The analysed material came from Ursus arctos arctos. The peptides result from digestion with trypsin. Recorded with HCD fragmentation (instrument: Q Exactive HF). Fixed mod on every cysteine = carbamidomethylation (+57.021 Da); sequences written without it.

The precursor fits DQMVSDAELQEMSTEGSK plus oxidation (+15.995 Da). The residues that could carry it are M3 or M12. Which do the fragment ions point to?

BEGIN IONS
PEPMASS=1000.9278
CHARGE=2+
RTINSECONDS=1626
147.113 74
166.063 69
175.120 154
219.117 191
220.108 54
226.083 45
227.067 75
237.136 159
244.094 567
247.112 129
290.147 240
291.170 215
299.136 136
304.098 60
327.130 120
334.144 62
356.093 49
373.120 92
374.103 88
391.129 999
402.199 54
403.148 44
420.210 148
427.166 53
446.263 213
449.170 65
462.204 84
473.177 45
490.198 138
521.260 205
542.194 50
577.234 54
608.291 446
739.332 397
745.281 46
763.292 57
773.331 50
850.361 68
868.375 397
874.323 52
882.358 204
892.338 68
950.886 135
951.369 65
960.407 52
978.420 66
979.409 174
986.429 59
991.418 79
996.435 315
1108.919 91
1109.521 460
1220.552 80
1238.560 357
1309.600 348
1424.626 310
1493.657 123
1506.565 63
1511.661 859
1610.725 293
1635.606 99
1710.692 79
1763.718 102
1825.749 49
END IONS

Compatible with b3 at 391.129, y10 at 1109.521 and y14 at 1511.661: M3. Not compatible: M12. The site is M3, that is, DQM[+15.9949]VSDAELQEMSTEGSK.

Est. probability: 0.99
Peaks accounted for:
* 391.129 = b3
* 1511.661 = y14
* 244.094 = b2
* 1109.521 = y10
* 608.291 = y6
* 739.332 = y7
* 868.375 = y8
* 1238.560 = y11
* 1309.600 = y12
* 996.435 = y9
* 1424.626 = y13
* 1610.725 = y15
* 291.170 = y3
* 521.260 = y5
* 219.117 = int(M[+15.9949]V-28)
* 979.409 = y9-17
* 420.210 = y4
* 490.198 = b4
* 247.112 = int(M[+15.9949]V)
* 1493.657 = y14-18
* 327.130 = b3-64
* 373.120 = b3-18
* 374.103 = b3-17
* 462.204 = a4
* 1220.552 = y11-18
* 1710.692 = b15
* 227.067 = b2-17
* 147.113 = y1
* 850.361 = y8-18
* 892.338 = b8
* 978.420 = y9-18
* 449.170 = int(M[+15.9949]VSD)
* 334.144 = int(M[+15.9949]VS)
* 763.292 = b7
* 402.199 = y4-18
* 577.234 = b5
* 874.323 = b8-18
* 745.281 = b7-18
* 226.083 = b2-18
* 403.148 = int(SDAE)